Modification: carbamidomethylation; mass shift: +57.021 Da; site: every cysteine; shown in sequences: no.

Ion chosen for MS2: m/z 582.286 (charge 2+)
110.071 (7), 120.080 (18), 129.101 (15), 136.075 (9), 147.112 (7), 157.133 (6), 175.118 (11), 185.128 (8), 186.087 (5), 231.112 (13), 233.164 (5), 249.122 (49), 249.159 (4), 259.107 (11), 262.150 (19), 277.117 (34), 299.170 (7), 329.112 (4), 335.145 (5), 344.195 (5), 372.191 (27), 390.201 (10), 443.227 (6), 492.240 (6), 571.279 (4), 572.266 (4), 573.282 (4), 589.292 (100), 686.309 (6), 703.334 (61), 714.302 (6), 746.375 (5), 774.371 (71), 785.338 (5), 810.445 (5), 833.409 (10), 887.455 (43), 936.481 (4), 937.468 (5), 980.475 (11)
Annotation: 589.29 is y_5 | 774.37 is y_7 | 703.33 is y_6 | 249.12 is a_2 | 887.46 is y_8 | 277.12 is b_2 | 372.19 is b_3-H2O | 262.15 is y_2 | 120.08 is imm. F | 259.11 is b_2-H2O | 175.12 is y_1 | 390.20 is b_3 | 185.13 is LA internal | 299.17 is LAN internal | 492.24 is y_4 | 443.23 is b_4-H2O | 686.31 is y_6-NH3 | 157.13 is LA-CO internal | 186.09 is AN internal | 573.28 is p-H2O(2+) | 571.28 is y_5-H2O | 572.27 is y_5-NH3
ID: EFLANPTESR
Posterior probability: 0.99
Elemental formula: C50H78N14O18
Calculated mass: 1162.5619 Da
Explained intensity: 80%
Bonds covered: 7 of 9
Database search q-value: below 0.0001
Organism: Flavobacterium johnsoniae
Measured neutral mass: 1162.557 Da
Stretches of unproven order: E1-F2, T7-E8

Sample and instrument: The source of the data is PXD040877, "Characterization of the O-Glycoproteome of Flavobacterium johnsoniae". Sampled organism(s): Flavobacterium johnsoniae UW101. Enzyme: trypsin. MS instrument: Orbitrap Fusion Lumos.